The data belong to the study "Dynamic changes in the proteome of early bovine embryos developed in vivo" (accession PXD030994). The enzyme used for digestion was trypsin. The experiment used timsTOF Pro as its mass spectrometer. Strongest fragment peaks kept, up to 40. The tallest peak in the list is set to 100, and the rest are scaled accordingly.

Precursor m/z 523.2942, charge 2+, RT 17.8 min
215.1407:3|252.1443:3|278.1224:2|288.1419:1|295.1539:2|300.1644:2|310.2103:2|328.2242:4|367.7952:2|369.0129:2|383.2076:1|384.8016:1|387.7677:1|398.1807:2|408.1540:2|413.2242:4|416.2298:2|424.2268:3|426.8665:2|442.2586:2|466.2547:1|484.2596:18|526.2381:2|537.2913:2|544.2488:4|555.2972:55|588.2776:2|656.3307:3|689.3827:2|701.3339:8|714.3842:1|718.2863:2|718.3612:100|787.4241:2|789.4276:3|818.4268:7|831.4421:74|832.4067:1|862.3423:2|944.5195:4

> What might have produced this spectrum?
TLLYVGSHR
P(correct): 99%

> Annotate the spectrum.
215.1407	b2
295.1539	y2-NH3
310.2103	b3-H2O
328.2242	b3
416.2298	y7 2+
537.2913	y5-H2O
555.2972	y5
701.3339	y6-NH3
718.3612	y6
831.4421	y7
944.5195	y8